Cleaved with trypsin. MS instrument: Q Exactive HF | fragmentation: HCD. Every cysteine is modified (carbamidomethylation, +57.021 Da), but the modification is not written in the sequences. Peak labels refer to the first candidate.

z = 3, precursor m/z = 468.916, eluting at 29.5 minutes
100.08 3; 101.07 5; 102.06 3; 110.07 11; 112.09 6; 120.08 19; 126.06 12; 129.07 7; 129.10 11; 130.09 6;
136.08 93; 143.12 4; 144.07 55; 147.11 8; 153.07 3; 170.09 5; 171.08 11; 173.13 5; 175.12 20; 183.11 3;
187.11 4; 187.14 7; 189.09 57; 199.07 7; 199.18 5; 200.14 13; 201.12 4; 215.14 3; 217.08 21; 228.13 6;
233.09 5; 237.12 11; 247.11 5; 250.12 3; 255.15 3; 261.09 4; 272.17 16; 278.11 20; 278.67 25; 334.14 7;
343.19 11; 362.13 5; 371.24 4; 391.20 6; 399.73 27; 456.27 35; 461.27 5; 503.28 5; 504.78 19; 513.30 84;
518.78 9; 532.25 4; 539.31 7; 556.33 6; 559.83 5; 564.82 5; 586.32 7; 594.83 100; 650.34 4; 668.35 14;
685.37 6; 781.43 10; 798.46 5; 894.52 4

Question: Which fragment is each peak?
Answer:
m/z 594.83: y9^2+
m/z 136.08: Y immonium
m/z 513.30: y8^2+
m/z 189.09: a2
m/z 456.27: y7^2+
m/z 399.73: y6^2+
m/z 278.67: y4^2+
m/z 217.08: b2
m/z 175.12: y1
m/z 278.11: YN internal
m/z 504.78: y8-NH3^2+
m/z 272.17: y2
m/z 668.35: y5-NH3
m/z 200.14: NL-CO internal
m/z 343.19: y5^2+
m/z 781.43: y6-NH3
m/z 586.32: y9-NH3^2+
m/z 199.07: b2-H2O
m/z 539.31: y4-NH3
m/z 228.13: NL internal
m/z 556.33: y4
m/z 685.37: y5
m/z 112.09: R-NH3 immonium
m/z 391.20: YNL internal
m/z 101.07: Q immonium
m/z 798.46: y6
m/z 362.13: b3-H2O
m/z 894.52: y7-NH3
m/z 250.12: YN-CO internal
m/z 102.06: E immonium
m/z 255.15: y2-NH3

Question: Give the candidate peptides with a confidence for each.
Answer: DTYNLLEQRPR
Assignment confidence: firm

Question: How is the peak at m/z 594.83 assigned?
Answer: The peak at m/z 594.83 comes from y9^2+, that is, the last 9 residues (YNLLEQRPR), charge 2+.